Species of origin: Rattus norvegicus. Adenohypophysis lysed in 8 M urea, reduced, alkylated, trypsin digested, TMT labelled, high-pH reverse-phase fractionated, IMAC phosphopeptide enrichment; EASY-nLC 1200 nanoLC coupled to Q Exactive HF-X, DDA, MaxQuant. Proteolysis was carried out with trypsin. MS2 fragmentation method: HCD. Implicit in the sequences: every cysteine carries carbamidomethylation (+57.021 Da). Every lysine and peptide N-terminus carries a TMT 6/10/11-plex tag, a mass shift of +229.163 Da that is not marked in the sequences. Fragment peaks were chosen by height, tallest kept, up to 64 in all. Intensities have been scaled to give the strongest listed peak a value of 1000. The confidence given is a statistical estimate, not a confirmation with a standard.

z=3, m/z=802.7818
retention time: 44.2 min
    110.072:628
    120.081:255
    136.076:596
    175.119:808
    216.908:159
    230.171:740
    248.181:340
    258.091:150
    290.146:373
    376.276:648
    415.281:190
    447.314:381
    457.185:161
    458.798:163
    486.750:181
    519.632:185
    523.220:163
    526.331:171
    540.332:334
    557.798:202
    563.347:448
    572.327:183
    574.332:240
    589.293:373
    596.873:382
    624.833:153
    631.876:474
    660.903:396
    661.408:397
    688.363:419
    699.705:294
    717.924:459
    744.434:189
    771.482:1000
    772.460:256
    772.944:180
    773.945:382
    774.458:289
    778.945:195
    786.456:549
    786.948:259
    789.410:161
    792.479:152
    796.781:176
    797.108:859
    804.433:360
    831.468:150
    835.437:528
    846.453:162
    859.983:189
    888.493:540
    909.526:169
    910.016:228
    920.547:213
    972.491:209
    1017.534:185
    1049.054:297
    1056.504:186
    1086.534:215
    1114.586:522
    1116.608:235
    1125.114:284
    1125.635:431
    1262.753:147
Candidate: KLESYLQNHFVGLEDR (0.99)
Modifications: only the fixed ones
Molecular formula: C103[13C]8H174N26[15N]2O31
Monoisotopic mass: 2405.3109 Da
Explained intensity: 47%
Backbone bonds with an ion: 11 of 15
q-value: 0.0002
Protein match: polynucleotide adenylyltransferase (Tent5a, D3ZH34)
Protein positions: 339-354
Taxon: Rattus norvegicus
Precursor neutral mass: 2405.324 Da
Stretches of unproven order: K1-E3, G12-E14
Interpreted peaks: 110.072 -> imm(H), 120.081 -> imm(F), 136.076 -> imm(Y), 175.119 -> y1, 230.171 -> tag ion, 290.146 -> y2, 415.281 -> b3^2+, 458.798 -> b4^2+, 486.750 -> y8^2+, 540.332 -> b5^2+, 589.293 -> y5, 596.873 -> b6^2+, 660.903 -> b7^2+, 661.408 -> b7^2+ iso1, 688.363 -> y6, 717.924 -> b8^2+, 786.456 -> b9^2+, 796.781 -> precursor-H2O^3+, 797.108 -> precursor-NH3^3+, 835.437 -> y7, 859.983 -> b10^2+, 909.526 -> b11^2+, 972.491 -> y8, 1086.534 -> y9, 1116.608 -> b15^2+